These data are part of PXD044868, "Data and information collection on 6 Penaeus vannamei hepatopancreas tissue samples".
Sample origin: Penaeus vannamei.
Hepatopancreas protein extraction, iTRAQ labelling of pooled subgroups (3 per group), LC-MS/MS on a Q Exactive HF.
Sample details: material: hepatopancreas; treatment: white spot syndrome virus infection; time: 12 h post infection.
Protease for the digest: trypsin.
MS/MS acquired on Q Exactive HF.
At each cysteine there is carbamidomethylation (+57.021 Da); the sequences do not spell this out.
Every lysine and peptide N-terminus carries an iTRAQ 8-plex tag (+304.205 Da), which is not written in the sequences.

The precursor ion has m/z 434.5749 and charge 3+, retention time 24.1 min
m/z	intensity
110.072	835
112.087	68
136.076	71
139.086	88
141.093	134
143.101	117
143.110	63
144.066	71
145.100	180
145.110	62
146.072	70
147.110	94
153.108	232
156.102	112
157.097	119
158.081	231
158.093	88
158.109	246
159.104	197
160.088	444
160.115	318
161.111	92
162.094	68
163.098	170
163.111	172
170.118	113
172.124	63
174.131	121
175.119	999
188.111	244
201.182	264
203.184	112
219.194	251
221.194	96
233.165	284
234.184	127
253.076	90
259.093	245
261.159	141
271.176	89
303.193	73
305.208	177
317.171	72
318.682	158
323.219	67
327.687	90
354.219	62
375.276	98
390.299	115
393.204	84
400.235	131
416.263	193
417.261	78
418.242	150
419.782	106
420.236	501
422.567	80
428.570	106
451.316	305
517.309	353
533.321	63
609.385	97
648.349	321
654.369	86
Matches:
1) DLDHTLQR 99%
Molecular formula: C48[13C]7H92N17[15N]O18 | Monoisotopic mass: 1300.7042 Da | Mass error: -1.0 ppm | Bonds covered: 6 of 7 | Protein match: Dystonin (C7M84_001424, A0A423TTR8) | Taxon: Penaeus vannamei | Neutral mass: 1300.703 Da | Stretches of unproven order: L6-Q7
Fragment ions:
110.072 imm(H)
112.087 imm(R-NH3)
158.093 y1-NH3+
175.119 y1+
318.682 y5-H2O++
327.687 y5++
393.204 b4++
416.263 y3+
420.236 b1+
428.570 precursor-H2O+++
517.309 y4+
533.321 b2+
648.349 b3+
654.369 y5+